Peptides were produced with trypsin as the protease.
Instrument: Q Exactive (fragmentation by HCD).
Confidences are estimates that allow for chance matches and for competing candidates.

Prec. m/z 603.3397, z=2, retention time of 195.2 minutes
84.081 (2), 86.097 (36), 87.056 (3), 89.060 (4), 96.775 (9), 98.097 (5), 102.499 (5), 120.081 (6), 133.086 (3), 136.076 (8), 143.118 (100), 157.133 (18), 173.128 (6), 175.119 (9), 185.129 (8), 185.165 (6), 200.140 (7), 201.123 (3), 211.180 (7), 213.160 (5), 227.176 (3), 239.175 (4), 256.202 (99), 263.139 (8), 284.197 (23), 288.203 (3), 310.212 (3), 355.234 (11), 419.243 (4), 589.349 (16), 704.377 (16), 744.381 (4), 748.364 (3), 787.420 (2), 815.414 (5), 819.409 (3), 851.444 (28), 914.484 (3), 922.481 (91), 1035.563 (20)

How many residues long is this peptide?
10 residues in total.

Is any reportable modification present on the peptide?
Yes. On the peptide: carbamidomethylation on the N-terminus.

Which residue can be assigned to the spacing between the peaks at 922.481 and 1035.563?
Here the gap is 113.082, a match for leucine or isoleucine (L/I) with its residue mass of 113.084.

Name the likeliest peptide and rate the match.
[+57.0215]-LLAFDAVMLR
Estimated confidence: strong, 85%
Other contenders: anything else (very weak, 15%)

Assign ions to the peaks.
y1 (175.119) | y2 (288.203) | y3 (419.243) | y5 (589.349) | y6 (704.377) | y7 (851.444) | y8 (922.481) | y9 (1035.563) | b2 (284.197) | b3 (355.234) | a1 (143.118) | a2 (256.202) | internal LA-CO (157.133) | internal LA (185.129) | Imm-L/I (86.097) | Imm-F (120.081)